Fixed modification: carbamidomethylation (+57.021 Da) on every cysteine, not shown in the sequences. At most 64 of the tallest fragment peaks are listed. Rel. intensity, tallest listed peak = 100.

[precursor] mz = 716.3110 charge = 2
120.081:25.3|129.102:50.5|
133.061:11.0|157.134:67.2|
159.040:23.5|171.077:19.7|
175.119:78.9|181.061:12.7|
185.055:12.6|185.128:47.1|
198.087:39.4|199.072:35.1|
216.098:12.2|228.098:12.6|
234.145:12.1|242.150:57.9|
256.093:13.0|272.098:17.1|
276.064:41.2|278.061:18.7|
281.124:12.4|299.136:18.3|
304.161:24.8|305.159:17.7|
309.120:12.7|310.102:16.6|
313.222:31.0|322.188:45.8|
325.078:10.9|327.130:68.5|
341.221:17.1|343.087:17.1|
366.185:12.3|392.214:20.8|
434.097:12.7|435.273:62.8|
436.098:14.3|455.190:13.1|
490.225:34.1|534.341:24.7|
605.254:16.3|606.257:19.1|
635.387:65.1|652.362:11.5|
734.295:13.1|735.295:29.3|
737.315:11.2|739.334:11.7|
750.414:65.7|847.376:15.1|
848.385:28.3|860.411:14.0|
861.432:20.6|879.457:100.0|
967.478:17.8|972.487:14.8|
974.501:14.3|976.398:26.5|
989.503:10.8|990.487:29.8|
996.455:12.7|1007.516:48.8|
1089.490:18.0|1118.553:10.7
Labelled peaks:
* 879.46 = y7
* 175.12 = y1
* 327.13 = b4-H3PO4
* 750.41 = y6
* 635.39 = y5
* 435.27 = y3
* 1007.52 = y8
* 322.19 = y2
* 198.09 = b3-H3PO4
* 990.49 = y8-NH3
* 120.08 = F immonium
* 534.34 = y4
* 305.16 = y2-NH3
* 455.19 = b5-H3PO4
* 989.50 = y8-H2O
* 1118.55 = y9-H2O
Sequence: AGS[Phospho]EQEDTVLFR
Match probability: 0.99
Next best: none in contention
Calculated monoisotopic mass: 1430.6079 Da | Intensity explained: 41% | Bond coverage: 8 of 11 | From protein: Survival motor neuron protein (Smn1, P97801) | Position in protein: 8-19 | Organism: Mus musculus | Stretches of unproven order: A1-E4

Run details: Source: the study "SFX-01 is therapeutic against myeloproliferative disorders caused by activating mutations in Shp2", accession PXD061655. Origin (species): Mus musculus. CD11b+ bone marrow cells lysed in 8 M urea with phosphatase inhibitors; 110 µg protein trypsin-digested; desalting and TiO2 phosphopeptide enrichment on AssayMAP Bravo; nanoLC (60 min gradient) on Q Exactive Plus, data-dependent top15. Experimental condition: material: CD11b+ myeloid bone marrow cells; genotype: Ptpn11 D61G heterozygous; time: 2 h; medium: serum-free medium; extract: TiO2-enriched phosphopeptides. The proteins had been digested by trypsin.